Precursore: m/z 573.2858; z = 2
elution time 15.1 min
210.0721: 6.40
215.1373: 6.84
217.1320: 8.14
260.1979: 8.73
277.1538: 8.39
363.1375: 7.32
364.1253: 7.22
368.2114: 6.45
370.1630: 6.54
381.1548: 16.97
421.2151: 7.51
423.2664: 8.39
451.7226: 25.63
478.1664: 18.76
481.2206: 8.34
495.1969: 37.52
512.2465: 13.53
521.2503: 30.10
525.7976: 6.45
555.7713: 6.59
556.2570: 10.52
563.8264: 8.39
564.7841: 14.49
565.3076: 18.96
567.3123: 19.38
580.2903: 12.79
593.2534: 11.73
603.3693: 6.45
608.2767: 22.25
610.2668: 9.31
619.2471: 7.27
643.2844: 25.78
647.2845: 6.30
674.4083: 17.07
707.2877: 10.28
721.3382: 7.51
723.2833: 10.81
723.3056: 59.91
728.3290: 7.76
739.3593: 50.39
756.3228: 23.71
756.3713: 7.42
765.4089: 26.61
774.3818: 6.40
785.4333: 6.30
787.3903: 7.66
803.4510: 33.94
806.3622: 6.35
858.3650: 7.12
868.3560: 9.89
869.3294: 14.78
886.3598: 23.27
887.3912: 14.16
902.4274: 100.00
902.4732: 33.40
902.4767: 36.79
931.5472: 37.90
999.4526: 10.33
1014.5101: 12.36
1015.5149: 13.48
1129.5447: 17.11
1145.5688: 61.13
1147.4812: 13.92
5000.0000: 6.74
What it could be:
- NEHNIDYIK (99%)
Modified residues: none | Elemental formula: C50H76N14O17 | Theoretical neutral mass: 1144.5513 Da | Error: +5.0 ppm | Intensity explained: 30% | Backbone bonds with an ion: 7 of 8 | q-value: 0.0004
Assignments: 260.1979 -> y2; 363.1375 -> b3-H2O; 364.1253 -> b3-NH3; 381.1548 -> b3; 423.2664 -> y3; 478.1664 -> b4-NH3; 495.1969 -> b4; 521.2503 -> y4-NH3; 608.2767 -> b5; 723.3056 -> b6; 765.4089 -> y6; 868.3560 -> b7-H2O; 869.3294 -> b7-NH3; 886.3598 -> b7; 902.4732 -> y7; 999.4526 -> b8

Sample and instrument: organism=Adineta vaga. Experimental condition: material: whole animal soluble protein extract. Proteolysis: trypsin. Instrument of acquisition: timsTOF Pro.